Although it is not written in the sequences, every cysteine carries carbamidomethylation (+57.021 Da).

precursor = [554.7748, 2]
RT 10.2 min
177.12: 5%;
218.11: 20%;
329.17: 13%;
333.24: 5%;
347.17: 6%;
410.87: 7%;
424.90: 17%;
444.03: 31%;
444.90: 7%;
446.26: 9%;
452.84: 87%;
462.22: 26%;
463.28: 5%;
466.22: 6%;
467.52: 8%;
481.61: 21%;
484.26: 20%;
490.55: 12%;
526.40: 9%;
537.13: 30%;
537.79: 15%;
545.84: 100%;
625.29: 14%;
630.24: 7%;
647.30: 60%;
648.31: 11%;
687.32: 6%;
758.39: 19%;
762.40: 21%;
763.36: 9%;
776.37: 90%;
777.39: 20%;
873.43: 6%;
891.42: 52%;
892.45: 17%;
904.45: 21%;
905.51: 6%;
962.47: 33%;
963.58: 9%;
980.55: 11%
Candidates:
1) GFKEYHEAK, probability 0.99
Molecular formula: C51H73N13O15 | Precursor mass error: +0.1 ppm | Protein: Threonine synthase (thrC, A0A0H3KG89) | Position in protein: 199-207 | Organism: Staphylococcus aureus | Measured neutral mass: 1107.535 Da | Stretches of unproven order: none
Explained peaks: 218.11 = y2, 347.17 = y3, 484.26 = y4, 647.30 = y5, 776.37 = y6, 904.45 = y7, 452.84 = y7 2+, 526.40 = y8 2+, 333.24 = b3, 462.22 = b4, 625.29 = b5, 762.40 = b6, 891.42 = b7, 446.26 = b7 2+, 962.47 = b8, 329.17 = y3-H2O, 466.22 = y4-H2O, 630.24 = y5-NH3, 758.39 = y6-H2O, 873.43 = b7-H2O, 177.12 = a2, 545.84 = p-H2O 2+, 463.28 = b4 isotope, 648.31 = y5 isotope, 763.36 = b6 isotope, 777.39 = y6 isotope, 892.45 = b7 isotope, 905.51 = y7 isotope, 963.58 = b8 isotope

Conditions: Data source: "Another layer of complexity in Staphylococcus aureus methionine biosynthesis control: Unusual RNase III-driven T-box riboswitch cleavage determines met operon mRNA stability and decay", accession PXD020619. Source species: Staphylococcus aureus subsp. aureus str. Newman. Experimental condition: strain: Newman; material: cells; medium: chemically defined medium without methionine; treatment: methionine addition after methionine deprivation; dose: 10 mM methionine; time: 240 min after methionine addition; method: Orbitrap Elite, label-free. Proteolytic enzyme: trypsin. MS/MS fragmentation: CID. Expect fragment mass errors of up to 0.5 m/z.